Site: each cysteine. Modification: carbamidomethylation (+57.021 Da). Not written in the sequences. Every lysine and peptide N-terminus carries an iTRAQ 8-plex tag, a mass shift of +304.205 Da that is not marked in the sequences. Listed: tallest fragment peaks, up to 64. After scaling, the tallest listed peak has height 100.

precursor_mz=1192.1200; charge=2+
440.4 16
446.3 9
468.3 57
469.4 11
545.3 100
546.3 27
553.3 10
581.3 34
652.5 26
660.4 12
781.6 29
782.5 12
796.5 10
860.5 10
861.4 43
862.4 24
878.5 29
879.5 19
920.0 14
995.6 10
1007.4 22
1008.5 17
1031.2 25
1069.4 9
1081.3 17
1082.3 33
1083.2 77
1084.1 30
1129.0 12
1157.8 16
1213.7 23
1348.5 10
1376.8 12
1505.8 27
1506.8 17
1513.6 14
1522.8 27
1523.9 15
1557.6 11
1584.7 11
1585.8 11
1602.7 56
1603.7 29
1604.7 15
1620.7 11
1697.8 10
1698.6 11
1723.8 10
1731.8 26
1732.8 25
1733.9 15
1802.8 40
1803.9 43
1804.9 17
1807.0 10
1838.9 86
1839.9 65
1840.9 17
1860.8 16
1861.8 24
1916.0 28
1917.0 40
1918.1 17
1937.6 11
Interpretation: YLAEKYEW(+31.99)DVAEAR (high)
Modified residues: dioxidation on W8 | Theoretical neutral mass: 2382.2317 Da | Precursor mass error: -2.6 ppm | Share of listed intensity explained: 69% | Bonds covered: 10 of 13 | Order not shown by the fragments: A11-R14
Explained peaks:
a1: 440.4
y4: 446.3
b1: 468.3
b1 13C: 469.4
y5: 545.3
y5 13C: 546.3
a2: 553.3
b2: 581.3
b3: 652.5
y6: 660.4
b4: 781.6
b4 13C: 782.5
y7-H2O: 860.5
y7-NH3: 861.4
y7-NH3 13C: 862.4
y7: 878.5
y7 13C: 879.5
b9++: 920.0
y8: 1007.4
y8 13C: 1008.5
b5: 1213.7
b6: 1376.8
b7: 1505.8
b7 13C: 1506.8
y10-H2O: 1584.7
y10-H2O 13C: 1585.8
y10: 1602.7
y10 13C: 1603.7
b8: 1723.8
y11: 1731.8
y11 13C: 1732.8
y12: 1802.8
y12 13C: 1803.9
b9: 1838.9
b9 13C: 1839.9
y13: 1916.0
y13 13C: 1917.0

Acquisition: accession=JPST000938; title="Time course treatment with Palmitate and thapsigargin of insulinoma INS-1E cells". The sample under study is from Rattus rattus. Sample conditions: material: INS-1E insulinoma cells; strain: INS-1E. The peptides result from digestion with trypsin. Fragmentation by CID; spectra measured on LTQ Orbitrap Velos. Low-resolution MS/MS; allow 0.5 m/z on fragment masses.